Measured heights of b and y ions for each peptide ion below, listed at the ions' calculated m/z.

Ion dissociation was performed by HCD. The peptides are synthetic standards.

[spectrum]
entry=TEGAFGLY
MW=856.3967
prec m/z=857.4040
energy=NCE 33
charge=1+
| 182.081 | 210 | "y1"
| 231.098 | 360 | "b2"
| 288.119 | 1000 | "b3"
| 295.165 | 330 | "y2"
| 352.187 | 80 | "y3"
| 359.156 | 730 | "b4"
| 499.255 | 160 | "y4"
| 506.225 | 140 | "b5"
| 563.246 | 120 | "b6"
| 676.330 | 100 | "b7"

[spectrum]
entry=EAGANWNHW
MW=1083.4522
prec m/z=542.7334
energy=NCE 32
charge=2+
| 201.087 | 210 | "b2"
| 205.097 | 450 | "y1"
| 258.108 | 160 | "b3"
| 342.156 | 1000 | "y2"
| 378.664 | 60 | "y5^2+"
| 456.199 | 550 | "y3"
| 642.278 | 450 | "y4"
| 756.321 | 730 | "y5"
| 827.358 | 140 | "y6"
| 884.380 | 540 | "y7"
| 955.417 | 100 | "y8"

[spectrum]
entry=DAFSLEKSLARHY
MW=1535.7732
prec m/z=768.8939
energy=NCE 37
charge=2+
| 182.081 | 70 | "y1"
| 187.071 | 420 | "b2"
| 319.140 | 330 | "y2"
| 334.140 | 490 | "b3"
| 421.172 | 360 | "b4"
| 437.748 | 80 | "y7^2+"
| 475.241 | 120 | "y3"
| 502.270 | 60 | "y8^2+"
| 534.256 | 30 | "b5"
| 546.278 | 260 | "y4"
| 558.812 | 80 | "y9^2+"
| 602.328 | 160 | "y10^2+"
| 609.828 | 40 | "b11^2+"
| 659.362 | 250 | "y5"
| 663.298 | 20 | "b6"
| 675.862 | 90 | "y11^2+"
| 678.357 | 50 | "b12^2+"
| 746.394 | 1000 | "y6"
| 874.489 | 780 | "y7"
| 878.425 | 30 | "b8"
| 1003.532 | 710 | "y8"
| 1116.616 | 270 | "y9"
| 1203.648 | 380 | "y10"
| 1218.648 | 40 | "b11"
| 1350.716 | 40 | "y11"

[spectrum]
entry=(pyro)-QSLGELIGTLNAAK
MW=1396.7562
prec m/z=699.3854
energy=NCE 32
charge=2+
| 147.113 | 50 | "y1"
| 218.150 | 50 | "y2"
| 289.187 | 70 | "y3"
| 312.155 | 180 | "b3"
| 369.177 | 340 | "b4"
| 403.230 | 130 | "y4"
| 498.219 | 660 | "b5"
| 516.314 | 60 | "y5"
| 611.304 | 210 | "b6"
| 617.362 | 90 | "y6"
| 674.383 | 1000 | "y7"
| 724.388 | 30 | "b7"
| 781.409 | 10 | "b8"
| 787.467 | 560 | "y8"
| 900.551 | 340 | "y9"
| 1029.594 | 30 | "y10"
| 1086.615 | 40 | "y11"

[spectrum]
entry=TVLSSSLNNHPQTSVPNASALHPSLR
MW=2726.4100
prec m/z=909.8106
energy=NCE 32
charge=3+
| 175.119 | 70 | "y1"
| 201.123 | 990 | "b2"
| 305.177 | 40 | "y5^2+"
| 314.207 | 170 | "b3"
| 375.235 | 20 | "y3"
| 401.239 | 40 | "b4"
| 440.754 | 30 | "y8^2+"
| 472.288 | 620 | "y4"
| 476.272 | 20 | "y9^2+"
| 488.271 | 10 | "b5"
| 533.294 | 40 | "y10^2+"
| 581.820 | 570 | "y11^2+"
| 609.347 | 280 | "y5"
| 631.354 | 30 | "y12^2+"
| 722.431 | 120 | "y6"
| 793.468 | 110 | "y7"
| 837.950 | 100 | "y16^2+"
| 880.500 | 190 | "y8"
| 888.947 | 20 | "b17^2+"
| 906.479 | 40 | "y17^2+"
| 916.473 | 20 | "b9"
| 951.537 | 110 | "y9"
| 963.501 | 40 | "y18^2+"
| 1003.500 | 10 | "b20^2+"
| 1020.522 | 90 | "y19^2+"
| 1053.532 | 80 | "b10"
| 1065.580 | 100 | "y10"
| 1077.064 | 70 | "y20^2+"
| 1120.580 | 100 | "y21^2+"
| 1162.633 | 1000 | "y11"
| 1164.096 | 160 | "y22^2+"
| 1207.612 | 380 | "y23^2+"
| 1261.701 | 40 | "y12"
| 1264.154 | 420 | "y24^2+"
| 1348.733 | 80 | "y13"
| 1449.781 | 50 | "y14"
| 1466.723 | 30 | "b14"
| 1565.792 | 80 | "b15"
| 1577.839 | 20 | "y15"
| 1674.892 | 230 | "y16"

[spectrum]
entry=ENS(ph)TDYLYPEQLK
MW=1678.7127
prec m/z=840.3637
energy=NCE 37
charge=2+
| 147.113 | 80 | "y1"
| 244.093 | 40 | "b2"
| 260.197 | 90 | "y2"
| 388.255 | 120 | "y3"
| 411.091 | 10 | "b3"
| 517.298 | 80 | "y4"
| 527.284 | 20 | "y8^2+"
| 614.351 | 1000 | "y5"
| 627.166 | 30 | "b5"
| 777.414 | 400 | "y6"
| 890.498 | 110 | "y7"
| 1053.562 | 70 | "y8"
| 1168.589 | 30 | "y9"
| 1269.636 | 10 | "y10"

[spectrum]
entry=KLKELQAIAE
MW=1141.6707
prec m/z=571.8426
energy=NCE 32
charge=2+
| 148.060 | 660 | "y1"
| 219.098 | 1000 | "y2"
| 242.186 | 100 | "b2"
| 332.182 | 50 | "y3"
| 370.281 | 80 | "b3"
| 370.737 | 70 | "b6^2+"
| 406.255 | 370 | "b7^2+"
| 462.797 | 110 | "b8^2+"
| 499.324 | 80 | "b4"
| 612.408 | 200 | "b5"
| 740.466 | 210 | "b6"
| 811.504 | 910 | "b7"
| 901.499 | 60 | "y8"
| 924.588 | 480 | "b8"
| 995.625 | 80 | "b9"
| 1014.583 | 50 | "y9"

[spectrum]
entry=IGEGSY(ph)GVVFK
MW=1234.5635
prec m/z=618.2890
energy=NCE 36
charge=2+
| 147.113 | 540 | "y1"
| 171.113 | 600 | "b2"
| 294.181 | 1000 | "y2"
| 300.155 | 80 | "b3"
| 357.177 | 10 | "b4"
| 393.250 | 640 | "y3"
| 440.204 | 190 | "y7^2+"
| 468.715 | 230 | "y8^2+"
| 492.318 | 100 | "y4"
| 549.340 | 380 | "y5"
| 792.369 | 290 | "y6"
| 843.328 | 30 | "b8"
| 879.401 | 240 | "y7"
| 936.423 | 820 | "y8"
| 1065.465 | 60 | "y9"
| 1122.487 | 660 | "y10"

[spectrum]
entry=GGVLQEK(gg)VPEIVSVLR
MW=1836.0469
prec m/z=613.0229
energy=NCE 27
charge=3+
| 175.119 | 20 | "y1"
| 214.119 | 120 | "b3"
| 287.190 | 20 | "y5^2+"
| 288.203 | 20 | "y2"
| 327.203 | 60 | "b4"
| 387.271 | 30 | "y3"
| 413.725 | 40 | "b7^2+"
| 455.261 | 50 | "b5"
| 456.779 | 1000 | "y8^2+"
| 463.259 | 20 | "b8^2+"
| 474.303 | 260 | "y4"
| 506.314 | 50 | "y9^2+"
| 511.785 | 10 | "b9^2+"
| 573.372 | 320 | "y5"
| 576.306 | 20 | "b10^2+"
| 584.304 | 50 | "b6"
| 627.382 | 30 | "y10^2+"
| 632.848 | 20 | "b11^2+"
| 686.456 | 280 | "y6"
| 691.904 | 30 | "y11^2+"
| 755.933 | 40 | "y12^2+"
| 812.475 | 70 | "y13^2+"
| 815.499 | 130 | "y7"
| 826.442 | 160 | "b7"
| 912.551 | 770 | "y8"
| 925.510 | 390 | "b8"
| 1011.620 | 40 | "y9"
| 1151.605 | 50 | "b10"
| 1264.690 | 20 | "b11"